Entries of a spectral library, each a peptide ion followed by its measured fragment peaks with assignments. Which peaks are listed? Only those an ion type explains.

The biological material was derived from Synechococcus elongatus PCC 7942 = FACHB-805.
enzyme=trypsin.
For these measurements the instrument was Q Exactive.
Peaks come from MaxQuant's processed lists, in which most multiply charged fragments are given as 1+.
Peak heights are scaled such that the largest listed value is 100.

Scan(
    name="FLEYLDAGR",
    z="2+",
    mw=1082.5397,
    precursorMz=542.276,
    data=[(112.087,2,"imm(R-NH3)"),(120.081,100,"imm(F)"),(136.075,7,"imm(Y)"),(158.092,4,"y1-NH3+"),(175.119,9,"y1+"),(187.072,2,"int. DA"),(215.139,3,"int. LE-CO"),(232.139,2,"y2+"),(233.164,67,"a2+"),(243.135,3,"int. LE"),(261.160,21,"b2+"),(303.177,32,"y3+"),(390.200,3,"b3+"),(401.176,2,"y4-NH3+"),(418.204,12,"y4+"),(531.288,13,"y5+"),(694.349,23,"y6+"),(805.383,6,"y7-H2O+"),(823.393,44,"y7+")]
)
Match probability: 0.99

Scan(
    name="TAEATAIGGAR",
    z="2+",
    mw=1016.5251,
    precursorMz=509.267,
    data=[(112.087,20,"imm(R-NH3)"),(145.097,90,"a2+"),(155.081,14,"b2-H2O+"),(158.093,21,"y1-NH3+"),(173.092,92,"b2+"),(175.119,100,"y1+"),(246.157,26,"y2+"),(302.135,15,"b3+"),(360.199,32,"y4+"),(473.284,27,"y5+"),(544.322,31,"y6+"),(645.370,31,"y7+"),(716.407,38,"y8+"),(845.449,39,"y9+")]
)
Match probability: 0.90